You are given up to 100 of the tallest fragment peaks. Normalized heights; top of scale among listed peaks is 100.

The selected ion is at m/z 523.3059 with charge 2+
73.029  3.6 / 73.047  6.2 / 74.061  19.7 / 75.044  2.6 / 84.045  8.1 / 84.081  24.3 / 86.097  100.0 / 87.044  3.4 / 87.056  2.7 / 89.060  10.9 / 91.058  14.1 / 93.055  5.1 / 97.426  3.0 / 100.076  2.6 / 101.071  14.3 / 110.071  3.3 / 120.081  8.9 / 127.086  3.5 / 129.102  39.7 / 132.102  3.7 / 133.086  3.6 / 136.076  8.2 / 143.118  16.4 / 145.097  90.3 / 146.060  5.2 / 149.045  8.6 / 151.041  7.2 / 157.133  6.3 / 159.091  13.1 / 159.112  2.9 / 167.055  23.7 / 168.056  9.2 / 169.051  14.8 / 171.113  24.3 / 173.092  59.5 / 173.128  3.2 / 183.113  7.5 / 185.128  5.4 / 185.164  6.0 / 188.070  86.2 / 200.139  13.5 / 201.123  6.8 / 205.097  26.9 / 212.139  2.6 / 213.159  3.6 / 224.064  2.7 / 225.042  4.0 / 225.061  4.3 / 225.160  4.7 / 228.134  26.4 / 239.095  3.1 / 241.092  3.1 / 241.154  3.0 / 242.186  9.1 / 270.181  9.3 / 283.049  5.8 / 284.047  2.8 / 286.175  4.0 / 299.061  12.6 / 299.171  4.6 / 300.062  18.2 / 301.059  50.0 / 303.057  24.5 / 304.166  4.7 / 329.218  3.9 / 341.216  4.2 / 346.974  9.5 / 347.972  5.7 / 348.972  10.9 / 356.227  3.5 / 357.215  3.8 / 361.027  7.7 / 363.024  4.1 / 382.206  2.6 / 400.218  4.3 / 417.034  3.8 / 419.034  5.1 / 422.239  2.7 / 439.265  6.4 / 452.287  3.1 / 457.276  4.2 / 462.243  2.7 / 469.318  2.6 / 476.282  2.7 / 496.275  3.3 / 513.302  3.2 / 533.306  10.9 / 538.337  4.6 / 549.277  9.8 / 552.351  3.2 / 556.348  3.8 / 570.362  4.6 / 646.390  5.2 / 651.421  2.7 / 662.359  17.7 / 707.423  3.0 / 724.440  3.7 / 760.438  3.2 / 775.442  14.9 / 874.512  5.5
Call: TALNIKTVW 99%
Mods: none | Elemental formula: C49H80N12O13 | Explained intensity: 36% | Bonds covered: 6 of 8 | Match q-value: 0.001 | Measured neutral mass: 1044.597 Da | Order not shown by the fragments: T1-A2, K6-T7
Assigned peaks: 205.097 = y1+ | 304.166 = y2+ | 533.306 = y4+ | 646.390 = y5+ | 760.438 = y6+ | 173.092 = b2+ | 286.175 = b3+ | 400.218 = b4+ | 513.302 = b5+ | 382.206 = b4-H2O+ | 496.275 = b5-NH3+ | 724.440 = b7-H2O+ | 74.061 = a1+ | 145.097 = a2+ | 299.171 = int(ALN) | 329.218 = int(KTV) | 341.216 = int(LNI) | 356.227 = int(NIK) | 457.276 = int(NIKT) | 84.081 = imm. K-NH3 | 86.097 = imm. L/I | 87.056 = imm. N | 159.091 = imm. W

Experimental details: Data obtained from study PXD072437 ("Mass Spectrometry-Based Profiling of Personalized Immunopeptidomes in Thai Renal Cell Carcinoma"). The analysed material came from Homo sapiens. Sample details: material: kidney tumour tissue; clinical group: renal cell carcinoma; extract: HLA class I immunopeptides (W6/32 immunoprecipitation); fraction: 6. No protease was used to prepare these peptides. Data were collected on Q Exactive HF.